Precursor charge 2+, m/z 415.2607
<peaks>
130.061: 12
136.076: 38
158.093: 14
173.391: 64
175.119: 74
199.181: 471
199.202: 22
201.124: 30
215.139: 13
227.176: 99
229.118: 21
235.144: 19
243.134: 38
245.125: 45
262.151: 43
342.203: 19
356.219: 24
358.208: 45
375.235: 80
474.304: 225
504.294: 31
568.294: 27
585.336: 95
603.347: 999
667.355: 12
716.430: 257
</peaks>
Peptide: IIQ(deam)VLSR, probability 99%
Molecular formula: C37H68N10O11; Calculated mass: 828.5069 Da; Matched intensity: 92%; Backbone bonds with an ion: 6 of 6; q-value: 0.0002; From protein: Chaperone protein ClpB (clpB, A0A0D8FVV8); Protein positions: 178-184; Order not fixed by the main ion series: none
Peak labels: 603.347 y5; 199.181 a2; 716.430 y6; 474.304 y4; 227.176 b2; 585.336 y5-18; 375.235 y3; 175.119 y1; 358.208 y3-17; 245.125 y2-17; 262.151 y2; 243.134 internal IQ(deam); 201.124 internal LS; 356.219 b3; 229.118 internal Q(deam)V; 342.203 internal IQ(deam)V; 158.093 y1-17; 215.139 internal IQ(deam)-28

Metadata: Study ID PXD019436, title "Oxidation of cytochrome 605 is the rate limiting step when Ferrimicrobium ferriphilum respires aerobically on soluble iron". Species: Ferrimicrobium acidiphilum DSM 19497. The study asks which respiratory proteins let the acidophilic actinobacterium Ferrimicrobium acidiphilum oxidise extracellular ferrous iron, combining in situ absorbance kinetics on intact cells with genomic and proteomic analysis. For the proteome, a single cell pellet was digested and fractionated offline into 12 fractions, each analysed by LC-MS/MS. Conditions of this sample: run type: fraction series; strain: DSM 19497; material: cells; fraction: basic reverse phase fraction 12. Digestion of the proteins employed trypsin. These are HCD spectra acquired on Orbitrap Fusion.